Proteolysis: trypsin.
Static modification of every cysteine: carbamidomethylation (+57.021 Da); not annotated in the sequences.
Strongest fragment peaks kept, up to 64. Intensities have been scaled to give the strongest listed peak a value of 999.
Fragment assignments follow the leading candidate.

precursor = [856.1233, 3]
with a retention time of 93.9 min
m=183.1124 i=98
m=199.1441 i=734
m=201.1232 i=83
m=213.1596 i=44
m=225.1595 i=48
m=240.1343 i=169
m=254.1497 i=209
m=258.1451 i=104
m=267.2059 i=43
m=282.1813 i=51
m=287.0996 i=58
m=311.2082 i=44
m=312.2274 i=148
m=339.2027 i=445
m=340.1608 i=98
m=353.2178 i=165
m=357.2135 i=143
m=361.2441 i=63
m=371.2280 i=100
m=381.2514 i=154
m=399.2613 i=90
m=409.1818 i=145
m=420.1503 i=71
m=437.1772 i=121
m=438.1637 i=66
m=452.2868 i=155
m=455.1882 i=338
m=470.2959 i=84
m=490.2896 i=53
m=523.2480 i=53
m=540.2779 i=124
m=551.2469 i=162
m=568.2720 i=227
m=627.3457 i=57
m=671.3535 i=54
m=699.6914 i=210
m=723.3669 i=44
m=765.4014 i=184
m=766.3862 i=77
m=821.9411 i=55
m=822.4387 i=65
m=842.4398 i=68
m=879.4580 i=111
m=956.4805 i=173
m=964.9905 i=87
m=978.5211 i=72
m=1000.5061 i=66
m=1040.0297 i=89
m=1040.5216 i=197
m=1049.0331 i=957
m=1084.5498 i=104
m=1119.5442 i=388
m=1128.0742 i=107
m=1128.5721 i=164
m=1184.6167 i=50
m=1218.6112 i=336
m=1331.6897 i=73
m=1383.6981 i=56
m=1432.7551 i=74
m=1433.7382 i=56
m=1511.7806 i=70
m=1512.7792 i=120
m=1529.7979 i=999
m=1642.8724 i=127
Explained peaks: int. IS-H2O (183.1124), b2 (199.1441), int. IS (201.1232), int. VI (213.1596), int. APA (240.1343), int. GND (287.0996), b3 (312.2274), int. PAGN (340.1608), y3 (361.2441), int. VISA (371.2280), b4-H2O (381.2514), b4 (399.2613), b5-H2O (452.2868), int. PAGND (455.1882), b5 (470.2959), y4 (490.2896), int. PAGNDL (568.2720), y5 (627.3457), y13++ (765.4014), y14++ (821.9411), y14++ M+1 (822.4387), y7 (842.4398), y15++ (879.4580), y8 (956.4805), y17++ (964.9905), y18++ (1000.5061), y19-H2O++ (1040.0297), y19-NH3++ (1040.5216), y19++ (1049.0331), y20++ (1084.5498), y9 (1119.5442), y21++ (1128.0742), y21++ M+1 (1128.5721), y22++ (1184.6167), y10 (1218.6112), y11 (1331.6897), y12 (1432.7551), y13-H2O (1511.7806), y13-NH3 (1512.7792), y13 (1529.7979), y14 (1642.8724)
Sequence: VVISAPAGNDLPTIVYNTNHETLK [very strong, 99%]
Modifications: none
Molecular formula: C114H184N30O37
Mass error: +1.6 ppm
Bonds covered: 18 of 23
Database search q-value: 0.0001
Order not fixed by the main ion series: G8-N9, T18-N19, T22-K24